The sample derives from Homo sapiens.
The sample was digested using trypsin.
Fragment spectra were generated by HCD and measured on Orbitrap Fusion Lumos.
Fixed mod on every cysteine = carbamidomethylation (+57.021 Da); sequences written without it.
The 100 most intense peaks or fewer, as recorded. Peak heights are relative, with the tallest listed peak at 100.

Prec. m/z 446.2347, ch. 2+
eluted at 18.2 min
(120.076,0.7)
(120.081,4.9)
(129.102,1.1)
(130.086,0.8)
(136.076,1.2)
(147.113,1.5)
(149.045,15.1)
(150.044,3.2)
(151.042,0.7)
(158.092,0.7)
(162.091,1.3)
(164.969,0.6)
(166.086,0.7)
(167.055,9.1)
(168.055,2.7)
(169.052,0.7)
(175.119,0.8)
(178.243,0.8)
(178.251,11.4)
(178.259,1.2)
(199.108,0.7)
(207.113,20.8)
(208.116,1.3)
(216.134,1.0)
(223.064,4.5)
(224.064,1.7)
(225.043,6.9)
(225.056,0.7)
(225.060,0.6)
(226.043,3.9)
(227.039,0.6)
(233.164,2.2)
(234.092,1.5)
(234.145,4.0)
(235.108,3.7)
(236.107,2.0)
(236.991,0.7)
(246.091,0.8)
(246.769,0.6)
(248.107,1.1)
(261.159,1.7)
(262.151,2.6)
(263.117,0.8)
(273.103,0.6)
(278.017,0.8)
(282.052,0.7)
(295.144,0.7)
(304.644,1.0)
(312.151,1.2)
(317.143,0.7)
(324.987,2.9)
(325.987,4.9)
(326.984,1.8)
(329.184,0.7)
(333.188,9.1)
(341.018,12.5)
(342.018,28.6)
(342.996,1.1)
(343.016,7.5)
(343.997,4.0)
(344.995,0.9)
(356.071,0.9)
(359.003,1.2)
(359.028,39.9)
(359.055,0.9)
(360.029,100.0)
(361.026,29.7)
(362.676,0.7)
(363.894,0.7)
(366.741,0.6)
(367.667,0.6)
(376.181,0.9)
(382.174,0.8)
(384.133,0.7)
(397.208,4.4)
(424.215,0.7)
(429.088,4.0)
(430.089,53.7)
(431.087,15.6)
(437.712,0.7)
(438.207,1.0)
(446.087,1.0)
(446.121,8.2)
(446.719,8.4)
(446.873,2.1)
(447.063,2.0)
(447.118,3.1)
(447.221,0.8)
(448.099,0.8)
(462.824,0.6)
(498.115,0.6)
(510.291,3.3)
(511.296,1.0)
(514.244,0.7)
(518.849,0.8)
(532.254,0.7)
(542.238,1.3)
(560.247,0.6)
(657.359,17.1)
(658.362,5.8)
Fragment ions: 147.113 (y_1), 234.145 (y_2), 397.208 (y_3), 510.291 (y_4), 657.359 (y_5), 329.184 (y_5++), 235.108 (b_2), 382.174 (b_3), 129.102 (y_1-H2O), 130.086 (y_1-NH3), 216.134 (y_2-H2O), 207.113 (a_2), 120.081 (immonium F), 136.076 (immonium Y), 208.116 (a_2 13C), 511.296 (y_4 13C), 658.362 (y_5 13C)
Candidate sequences:
1. SFFLYSK - 0.85
2. something unlisted - 0.15
Modified residues: none
Formula: C45H62N8O11
Calculated mass: 890.4538 Da
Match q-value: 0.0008
Measured neutral mass: 890.455 Da
Peptide ends: one end was not made by the enzyme
Order not fixed by the main ion series: S1-F2